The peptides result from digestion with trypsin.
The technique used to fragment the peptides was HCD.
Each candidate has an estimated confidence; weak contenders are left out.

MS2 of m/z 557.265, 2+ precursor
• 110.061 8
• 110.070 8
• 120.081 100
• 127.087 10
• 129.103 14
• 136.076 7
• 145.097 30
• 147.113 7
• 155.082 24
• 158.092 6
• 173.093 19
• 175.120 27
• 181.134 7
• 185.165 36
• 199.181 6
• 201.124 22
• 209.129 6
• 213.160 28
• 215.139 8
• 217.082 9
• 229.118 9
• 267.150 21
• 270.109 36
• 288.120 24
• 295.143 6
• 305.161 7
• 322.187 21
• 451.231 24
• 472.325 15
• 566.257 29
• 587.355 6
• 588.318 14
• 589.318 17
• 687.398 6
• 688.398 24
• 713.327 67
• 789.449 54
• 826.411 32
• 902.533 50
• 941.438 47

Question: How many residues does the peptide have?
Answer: Its length is 9 residues.

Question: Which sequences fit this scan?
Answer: ATDLFDEFR, 0.99

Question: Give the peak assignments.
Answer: {"Imm-F": 120.081, "a2": 145.097, "b2-H2O": 155.082, "y1-NH3": 158.092, "b2": 173.093, "y1": 175.120, "internal DL-CO": 201.124, "internal TD": 217.082, "internal DL": 229.118, "b3-H2O": 270.109, "b3": 288.120, "y2-NH3": 305.161, "y2": 322.187, "y3": 451.231, "y4": 566.257, "y5": 713.327, "y6": 826.411, "y7": 941.438}
Likely interfering peptide: VLITTDLLAR, charge 2, m/z 557.84; its peaks: b2 213.160, y4 472.325, y5 587.355, y6 688.398, y7 789.449, y8 902.533